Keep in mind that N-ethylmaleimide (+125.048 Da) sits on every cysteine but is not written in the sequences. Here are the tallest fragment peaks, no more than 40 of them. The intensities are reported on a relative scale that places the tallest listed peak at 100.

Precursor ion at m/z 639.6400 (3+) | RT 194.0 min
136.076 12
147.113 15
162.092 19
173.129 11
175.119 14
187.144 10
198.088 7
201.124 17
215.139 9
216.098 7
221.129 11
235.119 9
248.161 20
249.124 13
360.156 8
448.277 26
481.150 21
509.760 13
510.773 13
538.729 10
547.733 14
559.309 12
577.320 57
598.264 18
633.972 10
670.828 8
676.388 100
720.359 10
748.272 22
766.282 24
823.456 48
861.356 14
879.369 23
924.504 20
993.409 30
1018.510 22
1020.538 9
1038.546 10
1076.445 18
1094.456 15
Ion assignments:
147.113,y1
173.129,int(SL-CO)
187.144,int(TL-CO)
198.088,int(NT-H2O)
201.124,int(SL)
215.139,int(TL)
216.098,int(NT)
221.129,int(TF-CO)
235.119,int(HP)
248.161,y2
249.124,int(TF)
448.277,y4
481.150,b3
510.773,y9-H2O++
538.729,b9-H2O++
547.733,b9++
559.309,y5-H2O
577.320,y5
676.388,y6
748.272,b6-H2O
766.282,b6
823.456,y7
861.356,b7-H2O
879.369,b7
924.504,y8
993.409,b8
1020.538,y9-H2O
1038.546,y9
1076.445,b9-H2O
1094.456,b9
Candidate: DCHPSTLNTFVESLTK
Match confidence: 0.99
Competing matches: none found
PTMs: only the fixed ones
Molecular formula: C83H129N21O29S
Mass error: -0.2 ppm
Matched intensity: 82%
Bond coverage: 10 of 15
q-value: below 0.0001
Source protein: Transcription-associated protein 1 (Nipped-A, Q8I8U7)
Protein positions: 2584-2599
Taxon: Drosophila melanogaster
Order taken from the database: D1-H3, P4-T6, S13-L14

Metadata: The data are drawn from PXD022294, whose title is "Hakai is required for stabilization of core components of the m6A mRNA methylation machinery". The analysed material came from Drosophila melanogaster. Peptides were generated by digestion with trypsin. Data were collected with HCD fragmentation on Q Exactive Plus.